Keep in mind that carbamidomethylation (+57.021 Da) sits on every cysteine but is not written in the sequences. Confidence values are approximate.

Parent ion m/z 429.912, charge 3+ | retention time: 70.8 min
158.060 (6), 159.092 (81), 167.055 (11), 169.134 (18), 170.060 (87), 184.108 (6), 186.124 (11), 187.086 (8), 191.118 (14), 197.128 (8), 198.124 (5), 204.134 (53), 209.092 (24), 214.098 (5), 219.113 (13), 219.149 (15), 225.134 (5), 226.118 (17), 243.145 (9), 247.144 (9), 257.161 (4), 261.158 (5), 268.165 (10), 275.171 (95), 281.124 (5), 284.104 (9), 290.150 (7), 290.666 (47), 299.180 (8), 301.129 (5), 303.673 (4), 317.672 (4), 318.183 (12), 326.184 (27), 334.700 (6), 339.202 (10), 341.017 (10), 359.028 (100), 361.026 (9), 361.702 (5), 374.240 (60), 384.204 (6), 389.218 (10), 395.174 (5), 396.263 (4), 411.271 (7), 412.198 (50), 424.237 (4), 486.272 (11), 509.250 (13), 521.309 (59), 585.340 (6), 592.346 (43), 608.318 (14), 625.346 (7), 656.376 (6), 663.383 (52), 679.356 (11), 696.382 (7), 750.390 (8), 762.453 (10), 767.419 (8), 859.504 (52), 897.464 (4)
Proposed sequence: WNKPVAAFVAGK
How sure: almost certain, 99%
Monoisotopic mass: 1286.7135 Da | Share of listed intensity explained: 66% | Bonds covered: 9 of 11 | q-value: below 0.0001
What each peak is: 275.171 -> y3; 159.092 -> W immonium; 374.240 -> y4; 521.309 -> y5; 204.134 -> y2; 859.504 -> y9; 663.383 -> y7; 412.198 -> b3-NH3; 592.346 -> y6; 169.134 -> internal-PV-CO; 219.149 -> internal-FV-CO; 191.118 -> internal-AF-CO; 608.318 -> b5-NH3; 219.113 -> internal-AF; 509.250 -> b4-NH3; 318.183 -> internal-AFV; 486.272 -> internal-PVAAF; 679.356 -> b6-NH3; 186.124 -> y2-H2O; 389.218 -> internal-VAAF; 762.453 -> y8; 268.165 -> internal-PVA; 339.202 -> internal-PVAA; 243.145 -> internal-NK; 247.144 -> internal-FV; 284.104 -> b2-NH3; 197.128 -> internal-PV; 767.419 -> b7; 750.390 -> b7-NH3; 696.382 -> b6; 290.150 -> internal-AAF; 625.346 -> b5; 585.340 -> internal-PVAAFV; 261.158 -> y5 2+; 301.129 -> b2; 257.161 -> y3-H2O; 897.464 -> b8-NH3; 424.237 -> precursor-NH3 3+; 396.263 -> internal-KPVA

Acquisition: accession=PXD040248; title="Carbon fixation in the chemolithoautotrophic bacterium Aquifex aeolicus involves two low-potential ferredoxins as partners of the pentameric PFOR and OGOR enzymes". The specimen is from Aquifex aeolicus. Conditions of this sample: strain: VF5; material: cells; medium: SME mineral medium with H2/CO2 and thiosulfate; time: late exponential phase; extract: soluble fraction. Proteolysis: trypsin. Fragmentation: HCD; instrument: Q Exactive.